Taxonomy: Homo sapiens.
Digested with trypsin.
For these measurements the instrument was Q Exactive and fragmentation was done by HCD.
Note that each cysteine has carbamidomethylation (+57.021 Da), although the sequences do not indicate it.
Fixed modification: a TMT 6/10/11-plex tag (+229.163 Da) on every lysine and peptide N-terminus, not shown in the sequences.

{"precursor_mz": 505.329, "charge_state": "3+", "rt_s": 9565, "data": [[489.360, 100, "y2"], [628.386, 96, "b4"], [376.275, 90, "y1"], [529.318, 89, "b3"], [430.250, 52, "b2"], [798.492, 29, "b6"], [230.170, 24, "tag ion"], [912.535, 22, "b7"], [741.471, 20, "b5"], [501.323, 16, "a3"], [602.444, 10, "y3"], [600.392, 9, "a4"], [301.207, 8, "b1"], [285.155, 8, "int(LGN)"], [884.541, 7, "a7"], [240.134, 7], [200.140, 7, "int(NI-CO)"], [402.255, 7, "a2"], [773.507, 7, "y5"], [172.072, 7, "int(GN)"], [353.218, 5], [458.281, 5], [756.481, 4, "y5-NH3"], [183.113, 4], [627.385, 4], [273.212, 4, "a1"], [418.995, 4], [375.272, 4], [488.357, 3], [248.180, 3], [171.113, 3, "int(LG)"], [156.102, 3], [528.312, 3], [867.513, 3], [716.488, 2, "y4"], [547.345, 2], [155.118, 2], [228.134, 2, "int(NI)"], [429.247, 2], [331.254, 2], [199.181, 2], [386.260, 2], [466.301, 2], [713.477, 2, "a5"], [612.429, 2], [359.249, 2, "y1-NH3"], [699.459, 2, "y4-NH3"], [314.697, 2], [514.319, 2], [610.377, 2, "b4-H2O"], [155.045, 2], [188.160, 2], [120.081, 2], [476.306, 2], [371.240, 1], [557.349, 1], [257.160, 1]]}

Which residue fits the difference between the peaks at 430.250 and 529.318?
A gap of 99.068 fits valine (V), residue mass 99.068.

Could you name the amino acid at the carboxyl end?
Lysine (K).

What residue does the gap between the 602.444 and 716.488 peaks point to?
The gap comes to 114.044. The residue that fits is asparagine (N), residue mass 114.043.

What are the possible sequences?
AEVVLGNIIK
Probability: 0.99

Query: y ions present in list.
y1, y2, y3, y4 and y5.

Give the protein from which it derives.
Voltage-gated potassium channel subunit beta-2 (KCNAB2, Q13303), residues 95 to 104.

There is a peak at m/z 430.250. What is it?
m/z 430.250 is b2: the first 2 residues (AE), charge 1+.